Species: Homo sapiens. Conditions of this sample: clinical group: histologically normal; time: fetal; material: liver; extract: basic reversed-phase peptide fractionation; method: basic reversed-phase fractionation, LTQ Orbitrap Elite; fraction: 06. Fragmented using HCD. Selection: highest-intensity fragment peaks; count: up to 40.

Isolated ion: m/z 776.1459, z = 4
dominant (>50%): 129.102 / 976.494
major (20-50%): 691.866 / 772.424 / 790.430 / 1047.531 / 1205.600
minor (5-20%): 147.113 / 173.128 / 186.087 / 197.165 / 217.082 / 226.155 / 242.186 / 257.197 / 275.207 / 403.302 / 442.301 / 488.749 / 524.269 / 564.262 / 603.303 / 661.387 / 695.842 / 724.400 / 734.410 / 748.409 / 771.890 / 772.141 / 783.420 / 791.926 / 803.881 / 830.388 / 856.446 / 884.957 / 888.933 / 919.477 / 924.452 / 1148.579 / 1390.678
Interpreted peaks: 147.113 [y1 +K] | 275.207 [y2 +K] | 403.302 [y3 +K] | 661.387 [y5 +EE] | 790.430 [y6 +E] | 919.477 [y7 +E] | 976.494 [y8 +G] | 488.749 [y8^2+] | 1047.531 [y9 +A] | 524.269 [y9^2+] | 1148.579 [y10 +T] | 1205.600 [y11 +G] | 603.303 [y11^2+] | 1390.678 [y13 +GQ] | 695.842 [y13^2+] | 803.881 [y15^2+ +SE] | 888.933 [y17^2+ +GI] | 924.452 [y18^2+ +A] | 242.186 [b2 +KL] | 442.301 [b4 +TV] | 772.424 [b7 +ENS] | 691.866 [b13^2+] | 748.409 [b14^2+ +I] | 791.926 [b15^2+ +S] | 856.446 [b16^2+ +E] | 884.957 [b17^2+ +G] | 129.102 [y1-H2O] | 257.197 [y2-H2O] | 771.890 [parent-NH3^4+] | 186.087 [int(GQ)] | 217.082 [int(SE)] | 226.155 [int(PK)] | 772.141 [parent-NH3^4+ 13C]
Top hit: KLTVENSPKQEAGISEGQGTAGEEEEKKK, secure, 99%
Mods: none | From protein: Density-regulated protein (DENR, O43583) | Taxon: Homo sapiens | Measured neutral mass: 3100.554 Da